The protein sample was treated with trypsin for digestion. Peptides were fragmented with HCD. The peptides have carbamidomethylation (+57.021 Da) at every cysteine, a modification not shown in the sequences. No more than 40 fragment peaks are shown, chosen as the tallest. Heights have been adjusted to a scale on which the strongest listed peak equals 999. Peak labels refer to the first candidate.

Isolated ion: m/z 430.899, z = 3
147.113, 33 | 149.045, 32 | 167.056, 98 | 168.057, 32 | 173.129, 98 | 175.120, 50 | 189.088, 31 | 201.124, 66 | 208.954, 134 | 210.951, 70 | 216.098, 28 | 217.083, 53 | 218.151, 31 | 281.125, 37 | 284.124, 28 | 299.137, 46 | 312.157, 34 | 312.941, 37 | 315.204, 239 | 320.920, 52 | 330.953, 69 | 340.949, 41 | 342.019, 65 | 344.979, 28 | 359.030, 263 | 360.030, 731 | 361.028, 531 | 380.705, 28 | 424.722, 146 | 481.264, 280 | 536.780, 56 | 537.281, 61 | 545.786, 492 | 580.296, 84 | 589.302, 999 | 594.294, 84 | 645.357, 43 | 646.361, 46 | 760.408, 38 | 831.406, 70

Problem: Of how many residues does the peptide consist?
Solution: The peptide has 11 residues.

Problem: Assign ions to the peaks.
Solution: 175.120 y1 +R; 424.722 y7^2; 481.264 y8^2 +L; 545.786 y9^2 +E; 589.302 y10^2 +S; 201.124 b2 +LS; 831.406 y7-17; 536.780 y9-18^2; 580.296 y10-18^2; 312.157 b3-18; 173.129 a2; 189.088 internal-TS; 217.083 internal-SE; 537.281 y9-18^2 isotope

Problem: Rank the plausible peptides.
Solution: LSELSNQRTSR (almost certain)

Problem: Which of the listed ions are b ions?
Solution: b2.

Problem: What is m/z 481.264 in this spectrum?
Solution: That's y8^2 at m/z 481.264, in other words the last 8 residues (LSNQRTSR), charge 2+.